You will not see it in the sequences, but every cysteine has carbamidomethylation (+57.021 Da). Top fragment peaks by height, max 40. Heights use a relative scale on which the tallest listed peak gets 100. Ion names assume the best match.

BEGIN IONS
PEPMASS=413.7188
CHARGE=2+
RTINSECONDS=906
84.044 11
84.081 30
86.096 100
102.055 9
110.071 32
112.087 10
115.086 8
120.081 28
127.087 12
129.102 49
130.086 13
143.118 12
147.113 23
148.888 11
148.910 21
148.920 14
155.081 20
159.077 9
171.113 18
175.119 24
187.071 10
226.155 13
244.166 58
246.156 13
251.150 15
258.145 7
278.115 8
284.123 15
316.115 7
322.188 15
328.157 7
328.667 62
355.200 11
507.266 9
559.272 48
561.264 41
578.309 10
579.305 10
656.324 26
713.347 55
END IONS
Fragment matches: y1 (147.11); y2 (244.17); y5 (559.27); y6 (656.32); y6++ (328.67); y7 (713.35); b2 (171.11); y1-H2O (129.10); y1-NH3 (130.09); y2-H2O (226.16); y3-H2O (355.20); a2 (143.12); int(GP-CO) (127.09); int(GP) (155.08); int(GE-CO) (159.08); int(GE) (187.07); int(PGE) (284.12); int(GEE) (316.12); immonium E-H2O (84.04); immonium K-NH3 (84.08); immonium L/I (86.10); immonium E (102.06)
Plausible peptides:
1) LGPGEEPK: 0.99
Modifications: none; Formula: C36H59N9O13; Calculated monoisotopic mass: 825.4232 Da; Explained intensity: 68%; Protein: Zinc finger, C3HC4 type (RING finger) domain-containing protein (TGME49_223880, S8F0B3); Location: 1127-1134; Observed mass: 825.423 Da; Residues whose order the peaks leave open: G4-E6

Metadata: The sample comes from Toxoplasma gondii ME49. Sample conditions: strain: ME49; extract: in-gel tryptic digest. Proteins were digested with trypsin. Acquisition instrument: Orbitrap Eclipse.